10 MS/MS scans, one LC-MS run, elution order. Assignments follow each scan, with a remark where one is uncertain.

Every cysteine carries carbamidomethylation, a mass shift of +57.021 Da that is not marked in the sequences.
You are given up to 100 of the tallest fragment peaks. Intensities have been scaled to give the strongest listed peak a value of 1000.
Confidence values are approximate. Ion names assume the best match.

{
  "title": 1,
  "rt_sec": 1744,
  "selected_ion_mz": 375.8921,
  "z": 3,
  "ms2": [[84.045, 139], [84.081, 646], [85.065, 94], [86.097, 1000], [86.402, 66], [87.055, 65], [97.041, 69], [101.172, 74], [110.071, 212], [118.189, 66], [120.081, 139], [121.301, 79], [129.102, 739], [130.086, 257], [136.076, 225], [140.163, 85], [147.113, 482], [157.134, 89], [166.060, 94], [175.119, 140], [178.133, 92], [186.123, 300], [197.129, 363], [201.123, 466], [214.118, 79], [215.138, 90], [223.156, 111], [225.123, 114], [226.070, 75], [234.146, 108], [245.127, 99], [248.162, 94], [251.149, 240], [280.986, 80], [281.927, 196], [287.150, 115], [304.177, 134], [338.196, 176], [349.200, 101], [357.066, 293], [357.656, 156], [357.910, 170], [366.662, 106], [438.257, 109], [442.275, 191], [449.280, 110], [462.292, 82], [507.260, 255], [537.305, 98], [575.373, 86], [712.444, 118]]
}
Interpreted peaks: {"y1 +K": 147.113, "y2 +T": 248.162, "y4 +IT": 462.292, "y5 +I": 575.373, "y6 +H": 712.444, "y8²⁺ +GK": 449.280, "y1-H2O": 129.102, "y1-NH3": 130.086, "a2": 201.123, "immonium K-NH3": 84.081, "immonium L/I": 86.097, "immonium H": 110.071}
Candidate: DLGKHIITTK [highly likely, 90%]
Formula: C50H88N14O15; Share of listed intensity explained: 45%; Organism: Bacillus atrophaeus

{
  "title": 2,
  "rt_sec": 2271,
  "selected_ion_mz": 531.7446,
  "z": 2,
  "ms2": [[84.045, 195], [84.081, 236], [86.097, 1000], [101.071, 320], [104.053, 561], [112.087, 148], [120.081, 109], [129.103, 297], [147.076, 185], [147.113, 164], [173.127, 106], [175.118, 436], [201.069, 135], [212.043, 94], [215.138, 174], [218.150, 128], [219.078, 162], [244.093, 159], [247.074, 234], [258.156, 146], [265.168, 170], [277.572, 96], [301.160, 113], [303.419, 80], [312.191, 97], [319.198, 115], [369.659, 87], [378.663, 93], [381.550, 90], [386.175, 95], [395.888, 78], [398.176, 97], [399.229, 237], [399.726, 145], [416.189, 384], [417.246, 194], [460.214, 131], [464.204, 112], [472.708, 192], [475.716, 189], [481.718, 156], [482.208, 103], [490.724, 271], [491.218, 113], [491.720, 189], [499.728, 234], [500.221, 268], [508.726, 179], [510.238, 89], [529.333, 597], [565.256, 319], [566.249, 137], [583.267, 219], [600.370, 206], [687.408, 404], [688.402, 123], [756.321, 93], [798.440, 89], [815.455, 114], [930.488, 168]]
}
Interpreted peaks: -
Candidate: unassigned
Part of the spectrum fits: MDQSAPLTAK, 2+, precursor 531.27. Ions: y1 147.113, y2 218.150, b2 247.074, y3 319.198, y5 529.333, y6 600.370, y7 687.408, y9 930.488

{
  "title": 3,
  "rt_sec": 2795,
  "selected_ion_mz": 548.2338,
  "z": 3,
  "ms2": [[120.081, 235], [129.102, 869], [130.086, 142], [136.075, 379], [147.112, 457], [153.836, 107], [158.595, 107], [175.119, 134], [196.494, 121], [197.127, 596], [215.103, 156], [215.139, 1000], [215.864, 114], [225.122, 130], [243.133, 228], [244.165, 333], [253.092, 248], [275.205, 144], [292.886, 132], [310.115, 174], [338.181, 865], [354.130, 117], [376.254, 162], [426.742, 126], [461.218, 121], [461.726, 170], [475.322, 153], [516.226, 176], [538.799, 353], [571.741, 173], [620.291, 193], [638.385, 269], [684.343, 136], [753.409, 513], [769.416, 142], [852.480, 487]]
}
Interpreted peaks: -
Candidate: unknown

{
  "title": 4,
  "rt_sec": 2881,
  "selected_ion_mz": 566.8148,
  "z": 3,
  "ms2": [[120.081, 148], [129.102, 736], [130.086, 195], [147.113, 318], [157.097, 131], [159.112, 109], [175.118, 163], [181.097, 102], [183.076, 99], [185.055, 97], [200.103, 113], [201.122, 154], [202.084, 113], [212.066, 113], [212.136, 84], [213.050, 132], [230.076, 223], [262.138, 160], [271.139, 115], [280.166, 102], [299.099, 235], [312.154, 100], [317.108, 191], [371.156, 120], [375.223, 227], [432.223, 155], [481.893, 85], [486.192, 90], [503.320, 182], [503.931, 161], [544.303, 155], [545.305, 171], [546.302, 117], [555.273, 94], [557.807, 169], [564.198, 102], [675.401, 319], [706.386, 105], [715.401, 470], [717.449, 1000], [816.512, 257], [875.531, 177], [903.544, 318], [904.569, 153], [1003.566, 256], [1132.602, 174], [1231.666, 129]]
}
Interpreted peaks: -
Candidate: no confident match

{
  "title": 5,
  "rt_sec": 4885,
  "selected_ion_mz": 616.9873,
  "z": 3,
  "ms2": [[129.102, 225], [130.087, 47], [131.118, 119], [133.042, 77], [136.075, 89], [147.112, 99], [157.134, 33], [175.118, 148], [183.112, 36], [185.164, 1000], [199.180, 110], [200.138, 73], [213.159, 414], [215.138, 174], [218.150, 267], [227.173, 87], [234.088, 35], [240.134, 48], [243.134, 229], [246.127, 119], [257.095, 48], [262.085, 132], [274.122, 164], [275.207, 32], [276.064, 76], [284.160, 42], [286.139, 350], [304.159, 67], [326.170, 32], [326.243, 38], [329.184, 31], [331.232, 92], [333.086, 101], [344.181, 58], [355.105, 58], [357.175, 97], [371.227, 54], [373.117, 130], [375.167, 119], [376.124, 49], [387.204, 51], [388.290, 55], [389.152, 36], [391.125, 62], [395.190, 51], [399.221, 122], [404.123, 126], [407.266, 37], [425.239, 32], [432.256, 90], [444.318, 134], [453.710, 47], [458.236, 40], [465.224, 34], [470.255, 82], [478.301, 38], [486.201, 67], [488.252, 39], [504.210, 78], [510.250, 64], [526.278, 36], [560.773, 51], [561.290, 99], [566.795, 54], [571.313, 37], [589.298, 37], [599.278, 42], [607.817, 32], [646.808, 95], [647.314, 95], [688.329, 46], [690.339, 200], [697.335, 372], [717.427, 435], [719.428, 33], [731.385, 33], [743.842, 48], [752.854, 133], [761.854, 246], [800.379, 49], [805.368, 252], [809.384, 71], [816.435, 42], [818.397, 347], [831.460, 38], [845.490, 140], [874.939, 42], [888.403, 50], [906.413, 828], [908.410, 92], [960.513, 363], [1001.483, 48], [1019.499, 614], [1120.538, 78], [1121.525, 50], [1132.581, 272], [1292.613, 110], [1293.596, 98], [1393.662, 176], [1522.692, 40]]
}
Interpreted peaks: {"y1 +R": 175.118, "y2 +E": 304.159, "y3 +K": 432.256, "y5 +EE": 690.339, "y6 +D": 805.368, "y7 +T": 906.413, "y7²⁺": 453.710, "y8 +L": 1019.499, "y8²⁺": 510.250, "y9 +L": 1132.581, "y9²⁺": 566.795, "y10 +C": 1292.613, "y10²⁺": 646.808, "y11 +T": 1393.662, "y11²⁺": 697.335, "y12 +E": 1522.692, "y12²⁺": 761.854, "y13²⁺ +I": 818.397, "y14²⁺ +I": 874.939, "b2 +VI": 213.159, "b3 +I": 326.243, "y7-H2O": 888.403, "y8-H2O": 1001.483, "y11-H2O²⁺": 688.329, "y12-H2O²⁺": 752.854, "y13-H2O²⁺": 809.384, "a2": 185.164, "internal II-CO": 199.180, "internal LT": 215.138, "internal II": 227.173, "internal TC-CO": 234.088, "internal IE": 243.134, "internal CL-CO": 246.127, "internal TC": 262.085, "internal CL": 274.122, "internal IET-H2O": 326.170, "internal IET": 344.181, "internal ETC-H2O": 373.117, "internal TCL": 375.167, "internal CLL": 387.204, "internal ETC": 391.125, "internal TCLL": 488.252, "internal IETC": 504.210, "immonium C(cam)": 133.042, "y10²⁺+i": 647.314}
Candidate: VIIETCLLTDEEKER with an M+1 precursor [highly likely, 90%]
Formula: C78H134N20O29S; Share of listed intensity explained: 62%

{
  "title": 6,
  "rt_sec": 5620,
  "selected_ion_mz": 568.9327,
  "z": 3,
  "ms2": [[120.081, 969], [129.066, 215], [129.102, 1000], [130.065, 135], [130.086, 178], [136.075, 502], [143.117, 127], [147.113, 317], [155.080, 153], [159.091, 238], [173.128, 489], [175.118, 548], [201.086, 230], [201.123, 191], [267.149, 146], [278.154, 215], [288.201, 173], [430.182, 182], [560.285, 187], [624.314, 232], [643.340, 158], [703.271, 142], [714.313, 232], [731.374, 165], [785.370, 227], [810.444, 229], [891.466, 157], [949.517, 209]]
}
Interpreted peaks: -
Candidate: no reliable match

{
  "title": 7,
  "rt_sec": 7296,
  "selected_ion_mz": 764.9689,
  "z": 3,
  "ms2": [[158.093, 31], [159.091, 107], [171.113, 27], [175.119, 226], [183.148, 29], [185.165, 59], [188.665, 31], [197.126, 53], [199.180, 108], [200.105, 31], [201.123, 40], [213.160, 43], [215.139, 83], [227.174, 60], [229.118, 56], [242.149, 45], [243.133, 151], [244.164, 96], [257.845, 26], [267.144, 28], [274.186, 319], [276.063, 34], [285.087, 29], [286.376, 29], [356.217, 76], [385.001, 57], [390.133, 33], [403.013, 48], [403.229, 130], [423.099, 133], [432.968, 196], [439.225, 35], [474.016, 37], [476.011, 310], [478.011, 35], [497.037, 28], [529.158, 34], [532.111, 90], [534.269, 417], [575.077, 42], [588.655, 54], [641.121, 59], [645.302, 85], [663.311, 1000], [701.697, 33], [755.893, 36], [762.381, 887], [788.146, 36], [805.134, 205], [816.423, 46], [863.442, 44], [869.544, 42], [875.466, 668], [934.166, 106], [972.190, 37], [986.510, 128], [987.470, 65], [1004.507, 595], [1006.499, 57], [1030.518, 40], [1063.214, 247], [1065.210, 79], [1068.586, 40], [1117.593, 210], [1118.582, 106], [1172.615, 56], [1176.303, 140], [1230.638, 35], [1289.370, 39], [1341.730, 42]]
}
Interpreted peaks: -
Candidate: unidentified

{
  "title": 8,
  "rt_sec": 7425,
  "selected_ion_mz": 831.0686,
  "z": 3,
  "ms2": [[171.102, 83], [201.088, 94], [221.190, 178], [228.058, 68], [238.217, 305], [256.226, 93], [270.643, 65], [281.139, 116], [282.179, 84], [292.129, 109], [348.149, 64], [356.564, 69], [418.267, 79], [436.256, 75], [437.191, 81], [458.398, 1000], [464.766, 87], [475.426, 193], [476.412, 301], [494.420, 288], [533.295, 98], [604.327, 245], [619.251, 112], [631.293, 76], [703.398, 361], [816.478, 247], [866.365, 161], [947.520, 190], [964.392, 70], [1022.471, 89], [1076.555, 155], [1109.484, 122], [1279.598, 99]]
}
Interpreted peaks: -
Candidate: no peptide assigned
Part of the spectrum fits: GYAMNVAETASTFAEMIVADATVK, 3+, precursor 830.73. Ions: b3 292.129, y4 418.267, y5 533.295, y6 604.327, y7 703.398, y8 816.478, y9 947.520

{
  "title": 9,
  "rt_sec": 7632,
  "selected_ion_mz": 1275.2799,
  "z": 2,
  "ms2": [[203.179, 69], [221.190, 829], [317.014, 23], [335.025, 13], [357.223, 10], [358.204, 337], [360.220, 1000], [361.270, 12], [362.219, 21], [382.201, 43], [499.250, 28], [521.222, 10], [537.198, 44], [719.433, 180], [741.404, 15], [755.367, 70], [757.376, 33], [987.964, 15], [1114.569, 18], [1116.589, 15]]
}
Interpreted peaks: -
Candidate: no confident match

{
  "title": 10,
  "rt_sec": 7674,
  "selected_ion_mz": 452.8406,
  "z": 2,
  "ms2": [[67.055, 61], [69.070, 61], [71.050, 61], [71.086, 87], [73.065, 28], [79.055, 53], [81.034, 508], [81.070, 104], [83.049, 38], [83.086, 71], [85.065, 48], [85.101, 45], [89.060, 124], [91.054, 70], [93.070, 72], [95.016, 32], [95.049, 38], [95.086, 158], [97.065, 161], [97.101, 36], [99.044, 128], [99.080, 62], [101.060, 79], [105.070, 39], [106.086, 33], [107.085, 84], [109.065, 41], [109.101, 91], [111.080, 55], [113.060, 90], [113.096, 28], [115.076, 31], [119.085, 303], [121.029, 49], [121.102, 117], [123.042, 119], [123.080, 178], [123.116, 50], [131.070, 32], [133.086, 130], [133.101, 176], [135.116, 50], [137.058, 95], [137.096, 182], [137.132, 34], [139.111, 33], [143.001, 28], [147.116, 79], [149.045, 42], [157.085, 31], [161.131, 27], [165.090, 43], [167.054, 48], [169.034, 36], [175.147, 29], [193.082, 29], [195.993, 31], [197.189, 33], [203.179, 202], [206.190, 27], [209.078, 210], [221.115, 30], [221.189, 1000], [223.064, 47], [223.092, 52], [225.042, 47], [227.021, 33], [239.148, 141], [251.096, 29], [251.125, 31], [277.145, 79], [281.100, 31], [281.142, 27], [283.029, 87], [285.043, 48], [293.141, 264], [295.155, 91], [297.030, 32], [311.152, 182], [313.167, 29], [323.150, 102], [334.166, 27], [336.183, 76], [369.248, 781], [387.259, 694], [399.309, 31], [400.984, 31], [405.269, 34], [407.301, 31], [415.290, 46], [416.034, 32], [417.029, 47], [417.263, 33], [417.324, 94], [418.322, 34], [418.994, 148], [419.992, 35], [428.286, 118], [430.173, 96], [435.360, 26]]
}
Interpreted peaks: -
Candidate: no peptide assigned

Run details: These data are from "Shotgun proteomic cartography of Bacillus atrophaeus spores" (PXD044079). The sample originates from Bacillus atrophaeus ATCC 9372. Enzyme used for proteolysis: trypsin. The mass spectrometer used for acquisition was Q Exactive HF.